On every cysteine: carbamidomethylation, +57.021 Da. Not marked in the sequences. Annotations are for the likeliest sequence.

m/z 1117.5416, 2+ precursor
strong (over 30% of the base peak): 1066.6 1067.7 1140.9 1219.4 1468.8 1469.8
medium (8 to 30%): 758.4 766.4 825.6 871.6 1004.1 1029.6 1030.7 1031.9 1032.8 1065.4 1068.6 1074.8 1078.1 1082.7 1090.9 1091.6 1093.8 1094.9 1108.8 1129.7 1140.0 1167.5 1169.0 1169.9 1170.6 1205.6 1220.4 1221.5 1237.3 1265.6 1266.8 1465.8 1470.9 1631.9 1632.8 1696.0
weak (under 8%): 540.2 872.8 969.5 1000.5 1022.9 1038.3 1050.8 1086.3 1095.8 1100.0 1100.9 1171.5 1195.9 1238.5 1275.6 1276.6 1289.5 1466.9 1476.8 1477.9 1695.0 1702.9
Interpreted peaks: 758.4 y7, 871.6 y8, 1029.6 y10, 1468.8 y14, 1631.9 y15, 1004.1 y18(2+), 1032.8 y19(2+), 766.4 b7, 1205.6 b11, 1476.8 b14, 1275.6 b12-NH3, 1702.9 b16-NH3, 1108.8 parent-H2O(2+), 872.8 y8 iso1, 1030.7 y10 iso1, 1477.9 b14 iso1, 1632.8 y15 iso1
ID: VAGMN[Deamidated]EYPENVSALQDLGIGR (prob. 50%); or VAGMNEYPEN[Deamidated]VSALQDLGIGR (prob. 25%); or another sequence or form (prob. 25%)
The fragments leave the site open.

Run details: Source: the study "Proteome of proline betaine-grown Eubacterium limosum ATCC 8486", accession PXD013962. Taxon: Eubacterium limosum. Sample details: strain: ATCC 8486; material: cells; medium: defined medium with 50 mM proline betaine; treatment: growth substrate proline betaine. The sample was digested using trypsin. Analysis was carried out on Orbitrap Fusion. MS2 resolution: low (0.5 m/z tolerance).